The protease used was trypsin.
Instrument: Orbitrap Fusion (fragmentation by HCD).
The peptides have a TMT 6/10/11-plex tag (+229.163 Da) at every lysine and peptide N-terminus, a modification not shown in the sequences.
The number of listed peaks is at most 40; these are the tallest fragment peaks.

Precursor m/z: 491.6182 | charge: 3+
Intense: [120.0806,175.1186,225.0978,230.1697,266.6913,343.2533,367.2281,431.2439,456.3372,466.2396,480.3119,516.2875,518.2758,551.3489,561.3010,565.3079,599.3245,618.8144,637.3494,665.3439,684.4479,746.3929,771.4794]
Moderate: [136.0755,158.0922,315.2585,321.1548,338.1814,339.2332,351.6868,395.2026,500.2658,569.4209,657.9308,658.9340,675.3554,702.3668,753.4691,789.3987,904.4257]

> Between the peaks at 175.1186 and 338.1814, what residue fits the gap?
Between the peaks lies a gap of 163.0628, matching tyrosine (Y), for which the residue mass is 163.0633.

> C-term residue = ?
Arginine, i.e. R.

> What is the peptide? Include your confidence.
LIIDSHVQYR (prob. 99%)

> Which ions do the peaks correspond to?
* 136.0755 = Imm-Y
* 158.0922 = y1-NH3
* 175.1186 = y1
* 225.0978 = SH internal
* 230.1697 = intact tag
* 315.2585 = a1
* 321.1548 = y2-NH3
* 338.1814 = y2
* 343.2533 = b1
* 351.6868 = y5 2+
* 395.2026 = y6 2+
* 456.3372 = b2
* 466.2396 = y3
* 565.3079 = y4
* 569.4209 = b3
* 684.4479 = b4
* 702.3668 = y5
* 753.4691 = b5-H2O
* 771.4794 = b5
* 789.3987 = y6
* 904.4257 = y7

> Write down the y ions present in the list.
y1, y2, y3, y4, y5, y6 and y7.